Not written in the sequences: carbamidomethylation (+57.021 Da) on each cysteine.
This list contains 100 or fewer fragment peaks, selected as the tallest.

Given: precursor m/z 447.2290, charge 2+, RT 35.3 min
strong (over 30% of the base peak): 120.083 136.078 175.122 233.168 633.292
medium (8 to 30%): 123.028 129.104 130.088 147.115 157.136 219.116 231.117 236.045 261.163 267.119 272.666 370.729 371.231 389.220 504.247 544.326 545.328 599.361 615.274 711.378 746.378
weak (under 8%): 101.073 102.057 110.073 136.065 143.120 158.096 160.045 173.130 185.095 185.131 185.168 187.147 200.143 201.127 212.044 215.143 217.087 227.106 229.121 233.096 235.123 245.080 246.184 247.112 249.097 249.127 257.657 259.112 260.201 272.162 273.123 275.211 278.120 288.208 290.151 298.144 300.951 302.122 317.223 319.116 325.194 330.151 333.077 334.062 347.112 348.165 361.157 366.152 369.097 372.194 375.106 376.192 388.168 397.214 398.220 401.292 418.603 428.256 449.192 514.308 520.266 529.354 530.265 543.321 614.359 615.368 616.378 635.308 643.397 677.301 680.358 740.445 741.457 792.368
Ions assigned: 175.122 y1, 290.151 y2, 389.220 y3, 504.247 y4, 633.292 y5, 746.378 y6, 261.163 b2, 158.096 y1-NH3, 273.123 y2-NH3, 372.194 b3-H2O, 233.168 a2, 217.087 ED-CO internal, 245.080 ED internal, 102.057 imm(E), 120.083 imm(F)
Proposed peptides: {"FIEDVDR": 0.99}
Mass error: +16.1 ppm; Intensity explained: 47%; Backbone bonds with an ion: 6 of 6; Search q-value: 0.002; Measured neutral mass: 892.443 Da

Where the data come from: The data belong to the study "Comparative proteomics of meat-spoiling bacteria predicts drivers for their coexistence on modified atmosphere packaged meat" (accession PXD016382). Sample details: material: bacterial cells; medium: meat simulation medium; time: exponential growth phase. The proteins had been digested by trypsin. The mass spectrometer used was Q Exactive HF-X, with HCD as the fragmentation method.